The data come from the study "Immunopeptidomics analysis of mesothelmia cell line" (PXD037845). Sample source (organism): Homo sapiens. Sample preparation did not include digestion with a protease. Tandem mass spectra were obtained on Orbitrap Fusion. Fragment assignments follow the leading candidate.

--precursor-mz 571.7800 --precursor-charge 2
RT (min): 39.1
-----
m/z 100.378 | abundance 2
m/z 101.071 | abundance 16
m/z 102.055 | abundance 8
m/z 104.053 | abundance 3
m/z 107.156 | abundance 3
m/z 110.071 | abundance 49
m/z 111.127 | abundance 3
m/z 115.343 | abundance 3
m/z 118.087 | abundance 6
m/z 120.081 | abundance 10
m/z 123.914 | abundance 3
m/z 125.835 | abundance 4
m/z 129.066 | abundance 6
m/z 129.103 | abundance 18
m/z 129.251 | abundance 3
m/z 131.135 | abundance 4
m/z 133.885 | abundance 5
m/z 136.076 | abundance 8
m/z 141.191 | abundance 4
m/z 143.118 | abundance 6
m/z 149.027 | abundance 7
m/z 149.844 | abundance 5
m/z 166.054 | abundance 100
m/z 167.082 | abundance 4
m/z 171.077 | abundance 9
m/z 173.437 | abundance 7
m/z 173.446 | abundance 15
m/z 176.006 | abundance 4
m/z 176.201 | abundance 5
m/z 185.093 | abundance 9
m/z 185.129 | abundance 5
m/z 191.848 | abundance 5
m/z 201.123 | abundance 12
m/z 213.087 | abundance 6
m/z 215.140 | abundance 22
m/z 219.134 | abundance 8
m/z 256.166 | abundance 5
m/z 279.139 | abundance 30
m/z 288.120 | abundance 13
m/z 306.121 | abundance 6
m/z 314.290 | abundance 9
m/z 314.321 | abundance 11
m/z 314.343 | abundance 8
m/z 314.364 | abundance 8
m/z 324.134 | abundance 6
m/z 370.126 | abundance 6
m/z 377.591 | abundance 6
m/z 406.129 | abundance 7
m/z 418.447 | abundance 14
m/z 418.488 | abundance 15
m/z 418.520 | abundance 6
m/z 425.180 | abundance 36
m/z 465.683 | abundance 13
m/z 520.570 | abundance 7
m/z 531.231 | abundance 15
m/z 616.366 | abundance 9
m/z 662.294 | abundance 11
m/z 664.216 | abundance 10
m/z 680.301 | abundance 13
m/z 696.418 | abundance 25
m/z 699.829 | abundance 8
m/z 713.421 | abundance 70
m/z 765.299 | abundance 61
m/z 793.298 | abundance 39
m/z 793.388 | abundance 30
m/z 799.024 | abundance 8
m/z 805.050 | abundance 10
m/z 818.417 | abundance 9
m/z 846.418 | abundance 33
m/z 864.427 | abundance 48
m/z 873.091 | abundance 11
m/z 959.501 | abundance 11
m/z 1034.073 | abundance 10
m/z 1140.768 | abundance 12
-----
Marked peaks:
166.054 → y1
279.139 → y2
324.134 → b3
425.180 → b4
680.301 → b7
793.388 → b8
864.427 → b9
215.140 → y2-64
306.121 → b3-18
662.294 → b7-18
846.418 → b9-18
959.501 → b10-18
256.166 → internal ALA
102.055 → immonium E
104.053 → immonium M
110.071 → immonium H
Top candidate: GEHTPSALAIM(ox) (confidence 99%)
Molecular formula: C48H79N13O17S
Calculated mass: 1141.5438 Da
Bond coverage: 6 of 10
Protein: Fructose-bisphosphate aldolase A (ALDOA, P04075)
Protein's organism: Homo sapiens
Measured neutral mass: 1141.545 Da
Stretches of unproven order: G1-H3, P5-A7